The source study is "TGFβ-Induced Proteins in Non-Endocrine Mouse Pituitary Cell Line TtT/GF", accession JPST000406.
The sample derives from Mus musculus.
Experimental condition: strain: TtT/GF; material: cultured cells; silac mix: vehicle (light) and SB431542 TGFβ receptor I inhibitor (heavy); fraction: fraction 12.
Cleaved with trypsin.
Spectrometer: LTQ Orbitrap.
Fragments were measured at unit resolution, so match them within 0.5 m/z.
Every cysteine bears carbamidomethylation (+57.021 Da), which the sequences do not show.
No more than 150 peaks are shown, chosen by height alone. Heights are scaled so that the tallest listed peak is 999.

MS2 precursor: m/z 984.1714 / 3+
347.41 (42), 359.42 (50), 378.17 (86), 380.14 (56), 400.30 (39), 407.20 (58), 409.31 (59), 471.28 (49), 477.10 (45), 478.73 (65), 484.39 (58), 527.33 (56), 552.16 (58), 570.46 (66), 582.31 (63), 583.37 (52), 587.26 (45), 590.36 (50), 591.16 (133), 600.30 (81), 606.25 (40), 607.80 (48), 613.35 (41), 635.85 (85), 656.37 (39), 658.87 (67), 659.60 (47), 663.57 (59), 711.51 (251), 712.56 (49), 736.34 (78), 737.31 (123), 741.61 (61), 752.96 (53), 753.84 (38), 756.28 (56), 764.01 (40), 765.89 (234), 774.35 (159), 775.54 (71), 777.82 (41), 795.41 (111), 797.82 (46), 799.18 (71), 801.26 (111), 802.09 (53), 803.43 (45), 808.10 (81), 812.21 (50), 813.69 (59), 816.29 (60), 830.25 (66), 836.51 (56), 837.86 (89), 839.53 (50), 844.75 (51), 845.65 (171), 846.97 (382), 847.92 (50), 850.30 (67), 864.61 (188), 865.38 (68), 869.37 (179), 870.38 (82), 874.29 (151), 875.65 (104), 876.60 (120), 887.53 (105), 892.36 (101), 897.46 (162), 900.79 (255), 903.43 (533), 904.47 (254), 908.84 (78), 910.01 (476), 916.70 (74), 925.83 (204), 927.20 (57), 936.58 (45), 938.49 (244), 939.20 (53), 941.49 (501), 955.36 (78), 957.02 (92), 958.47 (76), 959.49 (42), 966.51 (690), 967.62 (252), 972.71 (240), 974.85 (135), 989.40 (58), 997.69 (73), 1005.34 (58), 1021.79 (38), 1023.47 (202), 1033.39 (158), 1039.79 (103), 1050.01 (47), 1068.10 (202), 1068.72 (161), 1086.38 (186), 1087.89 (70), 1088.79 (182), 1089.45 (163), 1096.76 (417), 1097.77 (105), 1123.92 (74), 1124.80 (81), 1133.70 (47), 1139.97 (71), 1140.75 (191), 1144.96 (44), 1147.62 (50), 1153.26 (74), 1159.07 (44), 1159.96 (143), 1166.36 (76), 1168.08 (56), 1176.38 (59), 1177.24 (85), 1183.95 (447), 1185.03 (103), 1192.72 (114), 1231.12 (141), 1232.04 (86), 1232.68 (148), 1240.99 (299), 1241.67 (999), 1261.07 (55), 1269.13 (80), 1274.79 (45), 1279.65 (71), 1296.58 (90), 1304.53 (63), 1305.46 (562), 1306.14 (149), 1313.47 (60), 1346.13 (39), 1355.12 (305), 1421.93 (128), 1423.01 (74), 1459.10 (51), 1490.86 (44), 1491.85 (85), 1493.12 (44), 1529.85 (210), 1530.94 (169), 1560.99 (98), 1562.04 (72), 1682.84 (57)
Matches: {"IEVQDSSGGTTALR[Label:13C(6)]PSASTQALSSSVSSSK[Label:13C(6)]": "confident"}
Precursor error: -0.2 ppm | Bond coverage: 16 of 29 | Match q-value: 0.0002 | Protein: DNA damage-binding protein 1 (Ddb1, Q3U1J4) | Location: 740-769 | Taxon: Mus musculus
Peaks accounted for: y6-H2O = 582.31, y6 = 600.30, b14(2+) = 711.51, y8 = 774.35, y8+i = 775.54, b16(2+) = 803.43, b8 = 816.29, y9-H2O = 869.37, y9-H2O+i = 870.38, y9 = 887.53, y18(2+) or y28(3+) = 903.43, y19(2+) = 938.49, y10-NH3 = 941.49, y10 = 958.47, y10+i = 959.49, b21-H2O(2+) = 1023.47, y21(2+) = 1039.79, y22(2+) = 1068.10, y11 = 1086.38, b22(2+) = 1089.45, y23(2+) = 1096.76, y25(2+) = 1183.95, y26(2+) = 1240.99, y13 = 1274.79, y27(2+) = 1305.46, y28(2+) = 1355.12, y16 = 1529.85, y16+i = 1530.94